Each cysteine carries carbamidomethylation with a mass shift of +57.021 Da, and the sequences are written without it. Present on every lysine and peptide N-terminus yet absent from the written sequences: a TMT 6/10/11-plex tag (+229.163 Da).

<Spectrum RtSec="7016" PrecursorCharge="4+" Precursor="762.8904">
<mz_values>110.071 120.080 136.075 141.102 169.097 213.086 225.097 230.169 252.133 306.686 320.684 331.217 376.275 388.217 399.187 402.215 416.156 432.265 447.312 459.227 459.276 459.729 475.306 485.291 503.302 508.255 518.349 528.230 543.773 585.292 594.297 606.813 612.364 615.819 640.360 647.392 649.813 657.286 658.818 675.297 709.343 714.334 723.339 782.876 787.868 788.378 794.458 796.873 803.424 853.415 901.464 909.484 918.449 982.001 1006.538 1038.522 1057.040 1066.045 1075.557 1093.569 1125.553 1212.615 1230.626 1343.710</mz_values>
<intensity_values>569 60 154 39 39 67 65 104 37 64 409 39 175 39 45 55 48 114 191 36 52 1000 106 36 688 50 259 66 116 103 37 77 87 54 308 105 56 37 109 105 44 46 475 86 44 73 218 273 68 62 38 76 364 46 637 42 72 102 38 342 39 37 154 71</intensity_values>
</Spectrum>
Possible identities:
#1 TTAHYDPATEEFILHSPDFEAAK | confident
Modified residues: only the fixed ones
Elemental formula: C133[13C]8H208N30[15N]2O43
Monoisotopic mass: 3047.5282 Da
Share of listed intensity explained: 94%
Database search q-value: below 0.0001
Taxon: Felis catus
Observed mass: 3047.532 Da
Residues whose order the peaks leave open: none
Fragment annotation:
110.071,H immonium
120.080,F immonium
136.075,Y immonium
141.102,PA-28 internal
169.097,PA internal
213.086,DP internal
225.097,HS internal
230.169,whole tag
320.684,b4^2
331.217,b1
376.275,y1
399.187,PATE internal
402.215,b5^2
416.156,HYD internal
432.265,b2
447.312,y2
459.729,b6^2
475.306,a3
485.291,b3-18
503.302,b3
508.255,b7^2
518.349,y3
528.230,PATEE internal
543.773,b8^2
585.292,b9-18^2
594.297,b9^2
606.813,y9-18^2
612.364,a4
615.819,y9^2
640.360,b4
647.392,y4
649.813,b10-18^2
658.818,b10^2
675.297,PATEEF internal
714.334,b11-18^2
723.339,b11^2
787.868,b12-18^2
794.458,y5
796.873,b12^2
803.424,b5
853.415,b13^2
909.484,y6
918.449,b6
982.001,y15^2
1006.538,y7
1057.040,y17-18^2
1066.045,y17^2
1075.557,y8-18
1093.569,y8
1212.615,y9-18
1230.626,y9
1343.710,y10

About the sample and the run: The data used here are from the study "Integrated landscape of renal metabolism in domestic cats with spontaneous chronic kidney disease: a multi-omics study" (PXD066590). The sample originates from Felis catus. Sample details: material: kidney cortex. Cleavage enzyme: trypsin. Spectrometer: Orbitrap Fusion Lumos.